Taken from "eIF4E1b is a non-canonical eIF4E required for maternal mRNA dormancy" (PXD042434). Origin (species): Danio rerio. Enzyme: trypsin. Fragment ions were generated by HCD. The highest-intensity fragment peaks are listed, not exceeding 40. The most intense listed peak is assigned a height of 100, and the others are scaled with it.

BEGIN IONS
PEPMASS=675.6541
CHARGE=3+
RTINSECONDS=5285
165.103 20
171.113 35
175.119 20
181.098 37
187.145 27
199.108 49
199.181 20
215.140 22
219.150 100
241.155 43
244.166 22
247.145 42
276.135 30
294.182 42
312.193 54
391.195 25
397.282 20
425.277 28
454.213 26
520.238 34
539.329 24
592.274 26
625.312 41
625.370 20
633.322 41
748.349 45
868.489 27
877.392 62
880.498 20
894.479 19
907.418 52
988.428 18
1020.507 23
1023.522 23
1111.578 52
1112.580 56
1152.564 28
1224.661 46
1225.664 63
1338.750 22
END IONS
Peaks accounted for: y7 = 877.392; b8 = 907.418; y6 = 748.349; a2 = 241.155; y5 = 633.322; y4 = 520.238; b8 2+ = 454.213; b5 = 592.274; y3 = 391.195; b9 = 1020.507; y1 = 175.119; y8-NH3 = 988.428
Leading candidate: [Delta:H(2)C(2)]-ELEGHISDLQEDLESER
Certainty: 65%
Close rivals: nothing close
Observed mass: 2023.940 Da